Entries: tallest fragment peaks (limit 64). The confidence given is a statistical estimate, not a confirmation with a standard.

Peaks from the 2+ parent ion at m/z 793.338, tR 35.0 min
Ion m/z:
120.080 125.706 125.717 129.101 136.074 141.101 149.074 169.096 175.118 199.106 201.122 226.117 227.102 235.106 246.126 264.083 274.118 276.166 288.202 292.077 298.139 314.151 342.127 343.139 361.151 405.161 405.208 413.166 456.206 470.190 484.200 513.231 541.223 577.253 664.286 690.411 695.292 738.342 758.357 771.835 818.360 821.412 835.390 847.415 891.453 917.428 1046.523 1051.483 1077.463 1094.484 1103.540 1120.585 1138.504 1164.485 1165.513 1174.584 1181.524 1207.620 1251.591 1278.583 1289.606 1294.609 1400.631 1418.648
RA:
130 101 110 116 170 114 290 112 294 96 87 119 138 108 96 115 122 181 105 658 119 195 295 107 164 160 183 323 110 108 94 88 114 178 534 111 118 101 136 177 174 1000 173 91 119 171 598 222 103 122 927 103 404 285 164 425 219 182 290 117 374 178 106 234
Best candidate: MC(cam)LSC(cam)VK(carb)SGDETR
Chance of being right: 0.90
Alternatives: none found
Chemical formula: C60H104N20O24S3
Explained intensity: 29%
Cleavages seen: 9 of 12
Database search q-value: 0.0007
Protein: Interleukin-1 receptor antagonist protein (IL1RN, P18510)
Position in protein: 90-102
Organism: Homo sapiens
Observed mass: 1584.661 Da
Residues the ladder does not order: M1-C2, C5-V6, G9-D10
Explained peaks: {"175.118": "y1", "276.166": "y2", "405.208": "y3", "577.253": "y5", "664.286": "y6", "835.390": "y7", "1094.484": "y9", "1181.524": "y10", "1294.609": "y11", "292.077": "b2", "405.161": "b3", "818.360": "y7-NH3", "917.428": "y8-NH3", "1077.463": "y9-NH3", "1164.485": "y10-NH3", "264.083": "a2", "361.151": "int. C(cam)LS"}

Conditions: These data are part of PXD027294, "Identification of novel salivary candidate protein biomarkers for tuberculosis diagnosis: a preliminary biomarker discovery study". The material is from Homo sapiens. Sample conditions: material: saliva. Protease: trypsin. Which instrument and fragmentation? Q Exactive and HCD.